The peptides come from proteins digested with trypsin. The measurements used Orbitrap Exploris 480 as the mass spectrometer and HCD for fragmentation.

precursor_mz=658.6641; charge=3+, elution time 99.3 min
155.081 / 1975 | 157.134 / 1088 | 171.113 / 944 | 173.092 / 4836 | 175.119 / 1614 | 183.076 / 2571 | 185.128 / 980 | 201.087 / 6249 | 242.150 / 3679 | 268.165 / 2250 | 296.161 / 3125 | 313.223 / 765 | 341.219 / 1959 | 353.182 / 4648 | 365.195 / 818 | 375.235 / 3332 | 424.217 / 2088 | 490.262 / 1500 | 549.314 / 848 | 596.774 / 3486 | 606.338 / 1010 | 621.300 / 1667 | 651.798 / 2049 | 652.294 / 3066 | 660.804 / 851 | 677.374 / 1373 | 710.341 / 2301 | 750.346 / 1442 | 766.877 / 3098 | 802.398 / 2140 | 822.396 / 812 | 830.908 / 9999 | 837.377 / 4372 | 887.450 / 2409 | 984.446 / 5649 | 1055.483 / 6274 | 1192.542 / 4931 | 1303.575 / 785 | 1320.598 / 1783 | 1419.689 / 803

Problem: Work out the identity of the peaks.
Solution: 175.12 = y1, 375.24 = y3, 490.26 = y4, 621.30 = y5, 750.35 = y6, 837.38 = y7, 984.45 = y8, 1055.48 = y9, 1192.54 = y10, 596.77 = y10++, 1320.60 = y11, 660.80 = y11++, 710.34 = y12++, 766.88 = y13++, 802.40 = y14++, 830.91 = y15++, 887.45 = y16++, 201.09 = b2, 1303.58 = y11-NH3, 651.80 = y11-H2O++, 652.29 = y11-NH3++, 822.40 = y15-NH3++, 183.08 = b2-H2O, 296.16 = b3-H2O, 353.18 = b4-H2O, 424.22 = b5-H2O, 173.09 = a2, 157.13 = internal AI-CO, 171.11 = internal IG, 185.13 = internal AI, 242.15 = internal AIG, 341.22 = internal LVQ, 365.20 = internal VQH

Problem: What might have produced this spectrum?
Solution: EAIGALVQHAFSEMDLSR
Confidence: 99%

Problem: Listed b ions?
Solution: b2.

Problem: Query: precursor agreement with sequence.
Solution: The calculated m/z equals 658.6632; accordingly, the error equals +1.4 ppm.

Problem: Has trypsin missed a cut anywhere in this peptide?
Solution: It has none.